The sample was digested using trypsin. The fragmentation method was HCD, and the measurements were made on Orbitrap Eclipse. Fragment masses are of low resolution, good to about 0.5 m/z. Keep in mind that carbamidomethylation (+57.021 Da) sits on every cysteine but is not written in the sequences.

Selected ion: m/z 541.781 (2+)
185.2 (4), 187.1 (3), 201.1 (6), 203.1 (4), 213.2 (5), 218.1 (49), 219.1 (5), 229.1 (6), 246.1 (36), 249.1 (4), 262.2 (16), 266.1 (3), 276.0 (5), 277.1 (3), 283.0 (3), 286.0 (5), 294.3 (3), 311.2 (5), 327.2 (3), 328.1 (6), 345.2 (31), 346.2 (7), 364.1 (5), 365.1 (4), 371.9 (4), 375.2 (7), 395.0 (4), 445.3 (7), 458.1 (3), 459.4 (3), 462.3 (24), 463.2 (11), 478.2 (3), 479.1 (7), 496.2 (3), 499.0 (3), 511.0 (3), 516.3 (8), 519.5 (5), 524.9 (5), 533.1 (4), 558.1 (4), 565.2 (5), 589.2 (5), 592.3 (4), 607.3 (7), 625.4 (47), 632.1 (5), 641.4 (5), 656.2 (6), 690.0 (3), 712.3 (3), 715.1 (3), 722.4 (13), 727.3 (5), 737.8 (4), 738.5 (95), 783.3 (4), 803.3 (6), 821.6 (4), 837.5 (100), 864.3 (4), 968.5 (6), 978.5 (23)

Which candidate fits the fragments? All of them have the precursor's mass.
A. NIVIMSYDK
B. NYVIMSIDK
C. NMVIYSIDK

Selected: C, NMVIYSIDK. The b and y ions that match come to 4 for A, 5 for B and 11 for C.

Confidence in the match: 99%
Fragment assignments:
218.1 a2
229.1 b2-NH3
246.1 b2
262.2 y2
327.2 b3-H2O
328.1 b3-NH3
345.2 b3
375.2 y3
445.3 y4-NH3
462.3 y4
607.3 y5-H2O
625.4 y5
738.5 y6
821.6 b7
837.5 y7
968.5 y8